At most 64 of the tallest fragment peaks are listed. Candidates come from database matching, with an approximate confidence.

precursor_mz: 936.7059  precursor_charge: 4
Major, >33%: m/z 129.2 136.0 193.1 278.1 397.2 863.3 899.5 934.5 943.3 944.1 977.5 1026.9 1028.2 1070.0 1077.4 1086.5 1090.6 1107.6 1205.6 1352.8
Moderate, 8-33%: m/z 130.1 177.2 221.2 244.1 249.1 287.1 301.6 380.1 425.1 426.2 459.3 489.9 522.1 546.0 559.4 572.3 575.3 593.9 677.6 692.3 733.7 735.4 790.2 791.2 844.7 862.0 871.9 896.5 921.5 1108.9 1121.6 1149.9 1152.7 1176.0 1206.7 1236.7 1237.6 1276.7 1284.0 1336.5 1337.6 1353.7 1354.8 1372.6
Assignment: GYGFIEYDKAQSSQDAVSSMNLFDLGGQYLRVGK
Assignment confidence: 99%
PTMs: none
Molecular formula: C166H251N43O54S
Monoisotopic mass: 3742.7937 Da
Error: +0.2 ppm
Matched intensity: 53%
Observed mass: 3742.794 Da
Peak labels: y1-H2O 129.2, Imm-Y 136.0, a2 193.1, b2 221.2, b3 278.1, b4 425.1, y4 459.3, y10 2+ 546.0, y5 572.3, y13 2+ 733.7, y6 735.4, y7 863.3, y16 2+ 899.5, b17-H2O 2+ 921.5, y17 2+ 943.3, y9 977.5, y28 3+ 1026.9, y19 2+ 1028.2, y10 1090.6, y30 3+ 1107.6, y21 2+ 1149.9, y11 1205.6, y11 iso1 1206.7, y23 2+ 1236.7, y25 2+ 1336.5, y12 1352.8, y12 iso1 1353.7

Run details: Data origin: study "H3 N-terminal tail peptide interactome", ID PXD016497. The sample analysed here came from Xenopus laevis. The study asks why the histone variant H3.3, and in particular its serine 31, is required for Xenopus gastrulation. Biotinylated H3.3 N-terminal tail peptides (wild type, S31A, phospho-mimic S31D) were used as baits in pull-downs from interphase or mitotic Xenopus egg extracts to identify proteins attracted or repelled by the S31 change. Recorded for this sample: material: egg extract; extract: biotinylated H3.3 N-terminal tail peptide pull-down, streptavidin beads. Digestion: trypsin. MS/MS on Orbitrap Fusion, fragmentation by HCD. Fragment m/z values are accurate only to about 0.5.